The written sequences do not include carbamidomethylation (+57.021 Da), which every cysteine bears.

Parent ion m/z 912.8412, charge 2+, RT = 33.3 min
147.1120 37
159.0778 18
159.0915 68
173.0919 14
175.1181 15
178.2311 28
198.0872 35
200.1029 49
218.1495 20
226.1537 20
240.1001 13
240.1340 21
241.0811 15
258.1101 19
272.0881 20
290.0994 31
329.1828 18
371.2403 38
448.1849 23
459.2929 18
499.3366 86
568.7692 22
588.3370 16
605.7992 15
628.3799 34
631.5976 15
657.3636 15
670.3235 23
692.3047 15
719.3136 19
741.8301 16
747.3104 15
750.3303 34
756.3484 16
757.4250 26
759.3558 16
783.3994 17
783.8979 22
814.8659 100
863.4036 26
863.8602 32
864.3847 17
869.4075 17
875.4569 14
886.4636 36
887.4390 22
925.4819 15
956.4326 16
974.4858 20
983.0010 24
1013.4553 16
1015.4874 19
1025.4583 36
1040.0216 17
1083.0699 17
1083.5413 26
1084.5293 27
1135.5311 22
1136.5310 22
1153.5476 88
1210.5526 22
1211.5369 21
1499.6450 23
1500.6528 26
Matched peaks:
y1 +K 147.1120
y4 +PVR 499.3366
y5 +E 628.3799
y6 +E 757.4250
y7 +E 886.4636
b3 +SSD 290.0994
y9-H3PO4 1084.5293
y11-H3PO4^2 719.3136
b3-H2O 272.0881
p-H3PO4^2 863.8602
imm. W 159.0915
Candidates:
#1 SSDWS(+79.97)S(+79.97)EEEEPVRK, probability 0.95
Chemical formula: C69H107N19O35P2; Explained intensity: 25%; Bonds covered: 6 of 13; Protein match: Atlastin-1 (Atl1, Q8BH66); Species: Mus musculus

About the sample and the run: The sample analysed here came from Mus musculus. Sample conditions: strain: C57; material: sensorimotor cortex homogenate; treatment: monomeric alpha-synuclein (control); time: 3 months post-injection; extract: phosphopeptide enrichment (PolyMAC). Digested with trypsin. Recorded with HCD fragmentation (instrument: Orbitrap Fusion Lumos).